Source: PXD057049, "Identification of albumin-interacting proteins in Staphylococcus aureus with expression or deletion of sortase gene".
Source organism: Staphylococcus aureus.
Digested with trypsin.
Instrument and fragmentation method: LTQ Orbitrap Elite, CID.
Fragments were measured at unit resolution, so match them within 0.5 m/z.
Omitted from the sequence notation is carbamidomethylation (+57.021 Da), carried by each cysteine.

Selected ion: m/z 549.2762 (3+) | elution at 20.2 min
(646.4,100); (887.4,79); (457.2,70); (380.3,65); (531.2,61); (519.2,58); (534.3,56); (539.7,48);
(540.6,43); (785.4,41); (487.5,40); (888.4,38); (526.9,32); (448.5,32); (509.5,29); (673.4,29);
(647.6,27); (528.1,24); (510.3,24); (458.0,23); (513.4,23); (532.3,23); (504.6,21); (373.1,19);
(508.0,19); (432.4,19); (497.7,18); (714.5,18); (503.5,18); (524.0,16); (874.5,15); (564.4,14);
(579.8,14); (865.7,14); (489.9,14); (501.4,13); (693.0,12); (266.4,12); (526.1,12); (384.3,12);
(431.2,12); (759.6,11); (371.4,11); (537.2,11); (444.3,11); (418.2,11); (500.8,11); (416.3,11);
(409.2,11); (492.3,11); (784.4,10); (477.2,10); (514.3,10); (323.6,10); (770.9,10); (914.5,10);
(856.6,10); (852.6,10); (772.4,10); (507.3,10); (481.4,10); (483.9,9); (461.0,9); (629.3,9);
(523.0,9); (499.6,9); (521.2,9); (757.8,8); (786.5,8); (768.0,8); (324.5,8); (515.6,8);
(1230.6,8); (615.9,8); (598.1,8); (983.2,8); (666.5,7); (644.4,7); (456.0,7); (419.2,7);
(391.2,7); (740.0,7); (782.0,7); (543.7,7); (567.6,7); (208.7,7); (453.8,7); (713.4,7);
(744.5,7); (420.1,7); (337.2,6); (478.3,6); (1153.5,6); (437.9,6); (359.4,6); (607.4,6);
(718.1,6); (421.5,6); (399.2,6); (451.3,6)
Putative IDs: {"SNERGEVDIDDLKR": "99%"}
Modifications: none; Calculated monoisotopic mass: 1644.8067 Da; Cleavages seen: 6 of 13; From protein: Probable glycine dehydrogenase (decarboxylating) subunit 2 (gcvPB, P64219); Organism: Staphylococcus aureus
Annotated peaks: 416.3 y3 | 208.7 y3 2+ | 531.2 y4 | 266.4 y4 2+ | 646.4 y5 | 759.6 y6 | 380.3 y6 2+ | 874.5 y7 | 437.9 y7 2+ | 487.5 y8 2+ | 673.4 b6 | 337.2 b6 2+ | 772.4 b7 | 887.4 b8 | 444.3 b8 2+ | 500.8 b9 2+ | 1230.6 b11 | 615.9 b11 2+ | 399.2 y3-NH3 | 532.3 y4 M+1 | 888.4 b8 M+1